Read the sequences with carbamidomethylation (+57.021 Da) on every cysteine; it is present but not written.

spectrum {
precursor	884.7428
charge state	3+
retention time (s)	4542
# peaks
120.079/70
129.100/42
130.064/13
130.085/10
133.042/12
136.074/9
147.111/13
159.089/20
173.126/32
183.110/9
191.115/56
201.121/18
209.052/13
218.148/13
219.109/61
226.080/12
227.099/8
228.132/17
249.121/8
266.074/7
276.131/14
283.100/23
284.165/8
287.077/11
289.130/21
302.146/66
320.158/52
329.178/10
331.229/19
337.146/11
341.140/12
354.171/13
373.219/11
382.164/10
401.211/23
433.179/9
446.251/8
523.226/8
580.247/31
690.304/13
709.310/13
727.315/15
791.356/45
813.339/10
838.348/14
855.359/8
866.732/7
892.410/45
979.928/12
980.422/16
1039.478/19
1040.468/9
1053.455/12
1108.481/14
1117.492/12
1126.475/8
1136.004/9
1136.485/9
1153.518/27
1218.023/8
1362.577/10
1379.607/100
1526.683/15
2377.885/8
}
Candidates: {"AFTVQFGSCKFPENFTGCQDLAK": "secure"}
Mods: only the fixed ones
Elemental formula: C118H174N30O36S2
Mass error: -3.1 ppm
Explained intensity: 74%
Protein match: Photosystem I reaction center subunit N, chloroplastic (PSAN, P49107)
Protein's organism: Arabidopsis thaliana
Ions assigned: y12 (1379.607) | F immonium (120.079) | b3-H2O (302.146) | b2 (219.109) | a2 (191.115) | b3 (320.158) | y8 (892.410) | y7 (791.356) | y1-H2O (129.100) | y10 (1153.518) | b4-H2O (401.211) | int CK (289.130) | y3 (331.229) | y9 (1039.478) | y2-NH3 (201.121) | int VQ (228.132) | b9-H2O (980.422) | y13 (1526.683) | int QF (276.131) | y19-H2O 2+ (1108.481) | y12 2+ (690.304) | y2 (218.148) | y1 (147.111) | y17 2+ (979.928) | int PEN (341.140) | y19 2+ (1117.492) | C(cam) immonium (133.042) | y18 2+ (1053.455) | int KFP (373.219) | y12-NH3 (1362.577) | y1-NH3 (130.085) | int TVQ (329.178) | int GSCK (433.179) | y10-NH3 (1136.485) | y4 (446.251) | b21 2+ (1218.023) | int PE (227.099) | int SCKF (523.226) | int FT (249.121)

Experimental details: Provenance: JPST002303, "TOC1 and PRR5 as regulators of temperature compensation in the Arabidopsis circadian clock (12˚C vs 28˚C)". The sample originates from Arabidopsis thaliana. Proteolysis: trypsin. Note that the data were acquired on Orbitrap Exploris 480 with HCD fragmentation.